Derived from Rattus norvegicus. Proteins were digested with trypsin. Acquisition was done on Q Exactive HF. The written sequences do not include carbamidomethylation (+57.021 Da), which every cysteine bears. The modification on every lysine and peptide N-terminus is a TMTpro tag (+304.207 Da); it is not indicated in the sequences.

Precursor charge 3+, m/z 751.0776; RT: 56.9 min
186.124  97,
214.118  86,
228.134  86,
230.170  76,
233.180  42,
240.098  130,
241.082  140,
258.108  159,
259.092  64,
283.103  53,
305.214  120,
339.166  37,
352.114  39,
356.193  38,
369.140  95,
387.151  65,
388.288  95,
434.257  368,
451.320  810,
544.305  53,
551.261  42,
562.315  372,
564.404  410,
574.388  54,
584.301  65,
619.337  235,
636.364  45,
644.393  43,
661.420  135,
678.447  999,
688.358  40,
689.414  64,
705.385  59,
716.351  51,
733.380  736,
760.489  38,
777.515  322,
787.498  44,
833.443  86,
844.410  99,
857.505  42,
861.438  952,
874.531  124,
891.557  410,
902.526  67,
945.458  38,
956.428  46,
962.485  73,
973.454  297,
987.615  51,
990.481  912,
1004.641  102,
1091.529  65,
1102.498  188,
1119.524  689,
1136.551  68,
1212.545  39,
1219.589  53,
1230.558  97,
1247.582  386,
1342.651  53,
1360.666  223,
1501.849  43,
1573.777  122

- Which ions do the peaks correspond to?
  451.320 is y(1); 564.404 is y(2); 678.447 is y(3); 777.515 is y(4); 891.557 is y(5); 1004.641 is y(6); 434.257 is b(1); 562.315 is b(2); 619.337 is b(3); 733.380 is b(4); 861.438 is b(5); 990.481 is b(6); 1119.524 is b(7); 1247.582 is b(8); 1360.666 is b(9); 1573.777 is b(11); 661.420 is y(3)-NH3; 760.489 is y(4)-NH3; 874.531 is y(5)-NH3; 987.615 is y(6)-NH3; 544.305 is b(2)-H2O; 716.351 is b(4)-NH3; 844.410 is b(5)-NH3; 973.454 is b(6)-NH3; 1102.498 is b(7)-NH3; 1230.558 is b(8)-NH3; 1342.651 is b(9)-H2O; 705.385 is a(4); 833.443 is a(5); 962.485 is a(6); 1091.529 is a(7); 1219.589 is a(8); 186.124 is int. NV-CO; 214.118 is int. NV; 228.134 is int. LN; 240.098 is int. QE-H2O; 241.082 is int. EE-H2O; 258.108 is int. QE; 259.092 is int. EE; 356.193 is int. QLN; 369.140 is int. QEE-H2O; 387.151 is int. QEE; 305.214 is intact tag

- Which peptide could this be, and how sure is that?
  EQGNQEEQLNVNLK
Confidence: confident

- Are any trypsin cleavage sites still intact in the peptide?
  The peptide contains none.

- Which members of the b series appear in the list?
  b1, b2, b3, b4, b5, b6, b7, b8, b9 and b11.